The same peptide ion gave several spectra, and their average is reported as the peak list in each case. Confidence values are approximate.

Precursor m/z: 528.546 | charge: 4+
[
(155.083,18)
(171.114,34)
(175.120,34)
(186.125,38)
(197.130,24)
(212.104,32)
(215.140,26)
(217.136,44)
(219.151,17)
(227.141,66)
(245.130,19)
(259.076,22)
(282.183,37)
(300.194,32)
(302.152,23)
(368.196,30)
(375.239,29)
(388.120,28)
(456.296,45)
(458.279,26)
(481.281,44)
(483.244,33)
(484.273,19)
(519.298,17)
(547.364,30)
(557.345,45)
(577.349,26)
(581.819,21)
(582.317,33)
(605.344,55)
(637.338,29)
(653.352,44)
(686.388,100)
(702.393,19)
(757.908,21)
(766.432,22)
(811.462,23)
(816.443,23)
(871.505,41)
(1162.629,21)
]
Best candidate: IGAPAAVQIQYQGKPVDLSR
P(correct): 0.99
PTMs: none
Cleavages seen: 9 of 19
From protein: Cytoskeleton protein RodZ (rodZ, P27434)
Position in protein: 298-317
Taxon: Escherichia coli
Annotation: 171.114 is b2, 175.120 is y1, 375.239 is y3, 481.281 is b6, 581.819 is y10++, 637.338 is y11-NH3++, 686.388 is y6, 702.393 is y12++, 757.908 is y13-NH3++, 811.462 is b16++, 871.505 is y8, 1162.629 is y10

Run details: Taxon: Escherichia coli. Method used for fragmentation: HCD.